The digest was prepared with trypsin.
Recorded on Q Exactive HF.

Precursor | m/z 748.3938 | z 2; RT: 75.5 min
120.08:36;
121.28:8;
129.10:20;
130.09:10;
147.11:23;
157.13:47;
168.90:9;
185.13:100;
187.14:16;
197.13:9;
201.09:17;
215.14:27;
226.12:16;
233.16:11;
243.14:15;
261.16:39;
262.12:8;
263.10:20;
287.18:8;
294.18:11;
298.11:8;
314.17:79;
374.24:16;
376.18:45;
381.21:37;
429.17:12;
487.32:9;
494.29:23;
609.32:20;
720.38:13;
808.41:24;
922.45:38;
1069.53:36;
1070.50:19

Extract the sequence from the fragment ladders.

Taking the precursor at m/z 748.3938 with its charge of 2+, we get a neutral mass of 1494.773 Da.

y series (read from the C-terminus; start 19.018, water plus a proton):
y1 147.11: +128.09 = K
y2 294.18: +147.07 = F
y3 381.21: +87.03 = S
y4 494.29: +113.08 = L/I
y5 609.32: +115.03 = D
y7 808.41: +199.09 = possibly A + Q
y8 922.45: +114.04 = N
y9 1069.53: +147.08 = F
Mass difference, last y ion to MH+: 426.25 = unidentified residues

b ladder, read from the N-terminal end, beginning with a proton (1.007):
b2 185.13: +184.12 = possibly A + L/I
b3 314.17: +129.04 = E

From b 314.17, y 1069.53 and the neutral mass: 113.09 = L/I

Together the steps give (184.12 Da)ELFN(199.09 Da)DLSFK, with each open stretch written as its mass. Read L as L or I.

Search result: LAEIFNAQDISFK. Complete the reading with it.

The gap of 184.12 is LA, calculated 184.121.
The gap of 199.09 is AQ, calculated 199.096.
Peptide mass: 1494.772 Da (calculated).

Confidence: near certain, 99%
Fragment matches:
147.11,y1
294.18,y2
381.21,y3
494.29,y4
609.32,y5
808.41,y7
922.45,y8
1069.53,y9
185.13,b2
314.17,b3
129.10,y1-H2O
130.09,y1-NH3
157.13,a2
201.09,int. AE
233.16,int. IF-CO
261.16,int. IF
429.17,int. NAQD
120.08,imm(F)